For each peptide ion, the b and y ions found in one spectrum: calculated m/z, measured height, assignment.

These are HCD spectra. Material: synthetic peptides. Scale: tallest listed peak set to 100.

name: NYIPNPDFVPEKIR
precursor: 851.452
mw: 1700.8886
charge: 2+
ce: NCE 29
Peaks
175.119 / 3 y1+; 278.114 / 51 b2+; 391.198 / 37 b3+; 416.298 / 1 y3+; 550.809 / 26 y9++; 607.830 / 8 y10++; 642.393 / 16 y5+; 656.356 / 52 y11++;
712.898 / 11 y12++; 741.462 / 4 y6+; 888.530 / 10 y7+; 1003.557 / 3 y8+; 1100.610 / 39 y9+; 1214.653 / 5 y10+; 1311.706 / 100 y11+

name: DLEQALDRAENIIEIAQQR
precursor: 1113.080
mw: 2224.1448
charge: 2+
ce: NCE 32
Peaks
175.119 / 17 y1+; 229.118 / 5 b2+; 303.178 / 3 y2+; 358.161 / 5 b3+; 431.236 / 6 y3+; 486.219 / 3 b4+; 502.273 / 10 y4+; 557.257 / 7 b5+;
615.357 / 23 y5+; 628.299 / 7 b11++; 670.341 / 3 b6+; 684.841 / 8 b12++; 720.900 / 100 y12++; 741.383 / 3 b13++; 744.400 / 11 y6+; 778.413 / 2 y13++;
834.955 / 3 y14++; 857.484 / 8 y7+; 870.474 / 5 y15++; 934.503 / 34 y16++; 941.469 / 8 b8+; 970.568 / 5 y8+; 999.024 / 4 y17++; 1012.506 / 3 b9+;
1055.566 / 82 y18++; 1084.611 / 19 y9+; 1141.548 / 10 b10+; 1213.654 / 7 y10+; 1255.591 / 4 b11+; 1284.691 / 14 y11+; 1368.675 / 6 b12+; 1481.759 / 5 b13+;
1610.802 / 21 b14+; 1723.886 / 8 b15+; 1922.982 / 4 b17+

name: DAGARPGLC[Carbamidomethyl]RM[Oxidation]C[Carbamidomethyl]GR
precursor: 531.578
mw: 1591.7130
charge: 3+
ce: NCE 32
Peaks
175.119 / 10 y1+; 187.071 / 32 b2+; 232.140 / 6 y2+; 244.093 / 13 b3+; 315.130 / 5 b4+; 392.171 / 10 y3+; 471.231 / 66 b5+; 527.764 / 13 b10++;
539.206 / 4 y4+; 561.752 / 52 y9++; 695.308 / 100 y5+; 703.832 / 5 y12++; 709.808 / 4 b13++; 738.389 / 5 b8+

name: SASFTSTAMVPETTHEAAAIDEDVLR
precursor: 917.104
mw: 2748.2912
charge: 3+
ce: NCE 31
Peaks
159.076 / 23 b2+; 175.119 / 26 y1+; 246.108 / 21 b3+; 387.271 / 10 y3+; 494.225 / 6 b5+; 502.298 / 5 y4+; 631.341 / 13 y5+; 669.836 / 11 y12++;
746.368 / 11 y6+; 835.405 / 9 y15++; 859.452 / 13 y7+; 883.931 / 100 y16++; 930.489 / 13 y8+; 933.466 / 26 y17++; 998.986 / 18 y18++; 1001.526 / 15 y9+;
1034.504 / 22 y19++; 1072.563 / 22 y10+; 1085.028 / 8 y20++; 1128.544 / 10 y21++; 1179.068 / 8 y22++; 1201.606 / 12 y11+; 1338.665 / 9 y12+; 1439.713 / 9 y13+;
1766.856 / 22 y16+